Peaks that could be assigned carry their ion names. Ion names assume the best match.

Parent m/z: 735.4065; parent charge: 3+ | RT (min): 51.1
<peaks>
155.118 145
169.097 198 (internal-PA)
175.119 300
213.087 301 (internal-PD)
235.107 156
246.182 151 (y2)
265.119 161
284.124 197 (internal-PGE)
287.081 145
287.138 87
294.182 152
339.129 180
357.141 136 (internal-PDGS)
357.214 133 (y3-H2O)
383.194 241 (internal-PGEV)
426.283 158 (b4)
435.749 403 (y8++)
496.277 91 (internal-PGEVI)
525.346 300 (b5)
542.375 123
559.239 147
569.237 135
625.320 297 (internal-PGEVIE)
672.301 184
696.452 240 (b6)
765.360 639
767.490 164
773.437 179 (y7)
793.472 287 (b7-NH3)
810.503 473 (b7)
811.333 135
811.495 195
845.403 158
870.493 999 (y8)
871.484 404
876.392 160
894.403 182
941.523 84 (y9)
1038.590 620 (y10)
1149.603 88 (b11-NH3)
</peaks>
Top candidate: GRVIVK[+43.0058]NPDGSPAPGEVIEVK [tentative]
Precursor neutral mass: 2203.198 Da

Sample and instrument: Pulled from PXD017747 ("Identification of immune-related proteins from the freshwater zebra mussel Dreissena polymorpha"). Source organism: Dreissena polymorpha. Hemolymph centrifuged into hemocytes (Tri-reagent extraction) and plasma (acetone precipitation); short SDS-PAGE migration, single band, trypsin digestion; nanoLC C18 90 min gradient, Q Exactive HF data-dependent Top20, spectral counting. Proteins were digested with trypsin. Instrument = Q Exactive HF.